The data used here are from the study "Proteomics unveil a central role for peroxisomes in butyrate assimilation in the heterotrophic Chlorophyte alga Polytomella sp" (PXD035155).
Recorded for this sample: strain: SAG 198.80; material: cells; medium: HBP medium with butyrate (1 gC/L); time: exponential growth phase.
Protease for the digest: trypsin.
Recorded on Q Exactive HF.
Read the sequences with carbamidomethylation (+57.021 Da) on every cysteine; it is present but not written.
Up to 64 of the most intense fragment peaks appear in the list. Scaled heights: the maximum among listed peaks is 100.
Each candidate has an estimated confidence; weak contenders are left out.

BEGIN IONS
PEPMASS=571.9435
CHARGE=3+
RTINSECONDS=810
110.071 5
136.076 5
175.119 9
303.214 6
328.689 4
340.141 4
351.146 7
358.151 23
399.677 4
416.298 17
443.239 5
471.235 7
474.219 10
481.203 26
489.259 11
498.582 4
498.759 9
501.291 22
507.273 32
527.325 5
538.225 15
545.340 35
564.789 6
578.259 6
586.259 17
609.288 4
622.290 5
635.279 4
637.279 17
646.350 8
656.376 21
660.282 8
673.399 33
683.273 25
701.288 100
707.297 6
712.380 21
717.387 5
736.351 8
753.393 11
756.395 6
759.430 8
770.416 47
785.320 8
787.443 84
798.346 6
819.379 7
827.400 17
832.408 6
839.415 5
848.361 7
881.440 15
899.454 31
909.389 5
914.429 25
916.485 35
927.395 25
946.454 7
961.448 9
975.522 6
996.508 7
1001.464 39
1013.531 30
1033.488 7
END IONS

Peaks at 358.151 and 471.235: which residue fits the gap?
The gap is 113.084, which matches leucine or isoleucine (L/I), residue mass 113.084.

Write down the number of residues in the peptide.
14 residues long.

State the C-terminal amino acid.
R (arginine).

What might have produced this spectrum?
YGHLDDPENQELKR - 0.99

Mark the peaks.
{"imm(H)": 110.071, "imm(Y)": 136.076, "y1": 175.119, "y2": 303.214, "y5-NH3++": 328.689, "b3-H2O": 340.141, "b6++": 351.146, "b3": 358.151, "b7++": 399.677, "y3": 416.298, "a4": 443.239, "b4": 471.235, "int(HLDD)": 481.203, "y12+++": 498.582, "y8-NH3++": 498.759, "y8++": 507.273, "y4-H2O": 527.325, "y4": 545.340, "y9++": 564.789, "b5": 586.259, "y5-NH3": 656.376, "y5": 673.399, "b6-H2O": 683.273, "b6": 701.288, "y6-NH3": 770.416, "y6": 787.443, "b7": 798.346, "y7-NH3": 899.454, "y7": 916.485, "y8-NH3": 996.508, "y8": 1013.531}